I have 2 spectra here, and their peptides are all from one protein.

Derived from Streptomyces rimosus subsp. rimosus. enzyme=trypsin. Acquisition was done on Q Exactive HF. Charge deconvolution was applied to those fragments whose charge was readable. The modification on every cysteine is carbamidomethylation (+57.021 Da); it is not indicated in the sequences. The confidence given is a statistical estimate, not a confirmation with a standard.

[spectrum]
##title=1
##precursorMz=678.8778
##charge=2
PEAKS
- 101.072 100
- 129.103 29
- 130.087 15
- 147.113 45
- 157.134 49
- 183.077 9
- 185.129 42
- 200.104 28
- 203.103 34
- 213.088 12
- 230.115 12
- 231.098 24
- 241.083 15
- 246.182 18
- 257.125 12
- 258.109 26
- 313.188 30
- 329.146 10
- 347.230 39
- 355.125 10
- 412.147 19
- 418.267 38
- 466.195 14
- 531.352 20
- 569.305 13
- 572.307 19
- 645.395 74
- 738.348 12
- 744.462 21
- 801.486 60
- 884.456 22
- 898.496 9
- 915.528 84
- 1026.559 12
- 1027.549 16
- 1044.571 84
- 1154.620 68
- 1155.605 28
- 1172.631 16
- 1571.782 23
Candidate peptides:
#1 LAQENGVNLATVK (prob. 0.99)
What each peak is: 147.113: y(1) | 246.182: y(2) | 347.230: y(3) | 418.267: y(4) | 531.352: y(5) | 645.395: y(6) | 744.462: y(7) | 801.486: y(8) | 915.528: y(9) | 1044.571: y(10) | 1172.631: y(11) | 185.129: b(2) | 313.188: b(3) | 129.103: y(1)-18 | 130.087: y(1)-17 | 898.496: y(9)-17 | 1026.559: y(10)-18 | 1027.549: y(10)-17 | 1154.620: y(11)-18 | 1155.605: y(11)-17 | 157.134: a(2) | 200.104: internal AQ | 230.115: internal QE-28 | 258.109: internal QE | 329.146: internal AQE | 101.072: imm(Q)

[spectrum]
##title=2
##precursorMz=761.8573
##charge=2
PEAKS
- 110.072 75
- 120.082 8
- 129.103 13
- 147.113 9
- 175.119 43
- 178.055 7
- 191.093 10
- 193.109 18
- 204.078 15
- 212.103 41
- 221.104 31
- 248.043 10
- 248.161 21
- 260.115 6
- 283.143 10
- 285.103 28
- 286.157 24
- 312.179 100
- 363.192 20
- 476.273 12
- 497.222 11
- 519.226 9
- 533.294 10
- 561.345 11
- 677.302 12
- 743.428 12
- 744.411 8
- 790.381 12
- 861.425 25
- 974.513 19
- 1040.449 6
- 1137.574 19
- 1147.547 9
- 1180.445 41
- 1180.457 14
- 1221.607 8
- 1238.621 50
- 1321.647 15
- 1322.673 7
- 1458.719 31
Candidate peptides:
#1 HM[Oxidation]TYLALSYDHR (prob. 0.99)
What each peak is: 175.119: y(1) | 312.179: y(2) | 677.302: y(5) | 790.381: y(6) | 861.425: y(7) | 974.513: y(8) | 1137.574: y(9) | 1238.621: y(10) | 285.103: b(2) | 221.104: b(2)-64 | 1147.547: b(10)-64 | 110.072: imm(H)

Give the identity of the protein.
Dihydrolipoamide acetyltransferase component of pyruvate dehydrogenase complex (dlaT, A0ABY3Z7Y8).

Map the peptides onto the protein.
LAQENGVNLATVK (312-324), HMTYLALSYDHR (569-580).

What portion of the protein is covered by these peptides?
Residue count: 25 covered of 609 total (4%).